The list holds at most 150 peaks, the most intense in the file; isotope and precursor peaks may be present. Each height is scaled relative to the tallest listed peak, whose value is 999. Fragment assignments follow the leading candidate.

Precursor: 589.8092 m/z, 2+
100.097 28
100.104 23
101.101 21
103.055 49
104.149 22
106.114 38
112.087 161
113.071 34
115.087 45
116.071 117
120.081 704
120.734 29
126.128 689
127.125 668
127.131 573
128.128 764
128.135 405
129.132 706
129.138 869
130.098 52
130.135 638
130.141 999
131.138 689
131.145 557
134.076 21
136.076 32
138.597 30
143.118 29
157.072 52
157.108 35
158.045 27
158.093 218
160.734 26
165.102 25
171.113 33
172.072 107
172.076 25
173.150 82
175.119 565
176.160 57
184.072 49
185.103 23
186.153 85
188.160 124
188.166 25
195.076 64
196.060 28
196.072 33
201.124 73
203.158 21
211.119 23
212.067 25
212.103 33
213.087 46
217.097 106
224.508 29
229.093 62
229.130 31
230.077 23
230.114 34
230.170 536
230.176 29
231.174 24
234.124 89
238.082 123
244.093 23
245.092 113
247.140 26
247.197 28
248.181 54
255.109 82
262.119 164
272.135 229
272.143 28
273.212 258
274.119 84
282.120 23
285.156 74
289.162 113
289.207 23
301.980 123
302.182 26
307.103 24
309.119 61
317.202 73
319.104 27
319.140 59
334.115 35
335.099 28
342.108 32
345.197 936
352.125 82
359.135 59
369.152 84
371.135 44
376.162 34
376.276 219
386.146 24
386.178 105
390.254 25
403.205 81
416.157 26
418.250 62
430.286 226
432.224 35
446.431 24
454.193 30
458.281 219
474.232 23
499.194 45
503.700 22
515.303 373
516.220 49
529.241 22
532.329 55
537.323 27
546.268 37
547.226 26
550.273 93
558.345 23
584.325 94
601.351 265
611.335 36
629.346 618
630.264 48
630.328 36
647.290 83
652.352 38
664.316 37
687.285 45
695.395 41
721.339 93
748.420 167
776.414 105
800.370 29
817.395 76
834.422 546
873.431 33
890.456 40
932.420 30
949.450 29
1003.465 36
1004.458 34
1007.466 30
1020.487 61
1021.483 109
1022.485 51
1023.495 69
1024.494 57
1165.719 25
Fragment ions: 175.119 = y_1 +R; 289.162 = y_2 +N; 403.205 = y_3 +N; 550.273 = y_4 +F; 664.316 = y_5 +N; 721.339 = y_6 +G; 834.422 = y_7 +I; 345.197 = b_1 +[+229.1629]-D; 458.281 = b_2 +I; 515.303 = b_3 +G; 629.346 = b_4 +N; 776.414 = b_5 +F; 890.456 = b_6 +N; 157.108 = y_1-18; 158.093 = y_1-17; 272.135 = y_2-17; 386.178 = y_3-17; 647.290 = y_5-17; 817.395 = y_7-17; 611.335 = b_4-18; 873.431 = b_6-17; 317.202 = a_1; 430.286 = a_2; 601.351 = a_4; 748.420 = a_5; 143.118 = int(IG-28); 171.113 = int(IG); 172.072 = int(GN); 229.093 = int(NN); 234.124 = int(NF-28); 262.119 = int(NF); 285.156 = int(IGN); 319.140 = int(GNF); 376.162 = int(NFN); 432.224 = int(IGNF); 112.087 = immonium R-17; 120.081 = immonium F; 230.170 = tag ion; 126.128 = tag reporter; 127.125 = tag reporter; 127.131 = tag reporter; 128.128 = tag reporter; 128.135 = tag reporter; 129.132 = tag reporter; 129.138 = tag reporter; 130.135 = tag reporter; 130.141 = tag reporter; 131.138 = tag reporter; 131.145 = tag reporter; 231.174 = tag ion isotope
Interpretation: [+229.1629]-DIGNFNNR 0.99
Modifications: a TMT 6/10/11-plex tag on the N-terminus
Calculated monoisotopic mass: 1177.6043 Da
Precursor error: -0.4 ppm
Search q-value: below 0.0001
Organism: Drosophila melanogaster
Neutral mass: 1177.604 Da
Residues the ladder does not order: none

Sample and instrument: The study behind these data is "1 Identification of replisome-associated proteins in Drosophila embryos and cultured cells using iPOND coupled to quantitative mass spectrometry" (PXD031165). Sample organism: Drosophila melanogaster. Experimental condition: material: whole embryos; time: 3-5 h after egg laying (post-MZT); extract: iPOND streptavidin pull-down of EdU-labelled nascent chromatin; multiplexed conditions: EdU pulse and thymidine chase replicates. Enzyme used for proteolysis: trypsin. Peptide fragmentation: HCD.